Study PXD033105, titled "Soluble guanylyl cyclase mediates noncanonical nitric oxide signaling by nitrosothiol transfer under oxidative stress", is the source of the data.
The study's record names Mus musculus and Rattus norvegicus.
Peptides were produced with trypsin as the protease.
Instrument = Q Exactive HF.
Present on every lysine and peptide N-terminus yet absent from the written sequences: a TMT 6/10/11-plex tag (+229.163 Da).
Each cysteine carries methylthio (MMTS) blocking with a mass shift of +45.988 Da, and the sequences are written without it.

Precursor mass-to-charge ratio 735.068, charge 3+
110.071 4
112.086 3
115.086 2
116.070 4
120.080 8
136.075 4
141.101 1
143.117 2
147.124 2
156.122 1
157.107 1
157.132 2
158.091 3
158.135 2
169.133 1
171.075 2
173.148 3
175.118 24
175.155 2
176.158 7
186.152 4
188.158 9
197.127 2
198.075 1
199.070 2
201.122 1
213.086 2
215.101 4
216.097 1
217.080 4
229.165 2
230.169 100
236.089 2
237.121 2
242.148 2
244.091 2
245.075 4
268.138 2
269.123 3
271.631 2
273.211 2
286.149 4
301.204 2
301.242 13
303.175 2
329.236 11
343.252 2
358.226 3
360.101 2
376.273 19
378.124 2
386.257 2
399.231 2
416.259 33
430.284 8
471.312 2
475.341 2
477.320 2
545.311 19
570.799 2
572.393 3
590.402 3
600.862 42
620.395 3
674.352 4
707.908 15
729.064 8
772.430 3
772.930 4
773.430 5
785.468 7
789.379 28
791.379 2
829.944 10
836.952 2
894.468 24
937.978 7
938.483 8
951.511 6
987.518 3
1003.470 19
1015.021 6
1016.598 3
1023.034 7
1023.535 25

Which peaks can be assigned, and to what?
175.118  y1
303.175  y2
416.259  y3
1016.598  y6
600.862  y8^2
707.908  y10^2
829.944  y12^2
937.978  y14^2
329.236  b1
430.284  b2
545.311  b3
674.352  b4
789.379  b5
1003.470  b7
772.930  b10^2
836.952  b11^2
894.468  b12^2
157.107  y1-H2O
158.091  y1-NH3
286.149  y2-NH3
399.231  y3-NH3
301.242  a1
729.064  precursor-H2O^3
199.070  int. TD-H2O
215.101  int. DV
216.097  int. QD-CO
217.080  int. TD
242.148  int. LQ
244.091  int. QD
245.075  int. DE
360.101  int. DED
112.086  R-NH3 immonium
230.169  cleaved tag
773.430  b10^2 isotope
938.483  y14^2 isotope

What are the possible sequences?
VTDEDVDALKQDLQR
Match confidence: 99%

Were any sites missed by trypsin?
Uncut after K10; total 1.

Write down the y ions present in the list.
y1, y2, y3, y6, y8, y10, y12 and y14.

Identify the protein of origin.
Ankycorbin (Rai14, Q5U312, Rattus norvegicus), residues 526 to 540.

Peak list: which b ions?
b1, b2, b3, b4, b5, b7, b10, b11 and b12.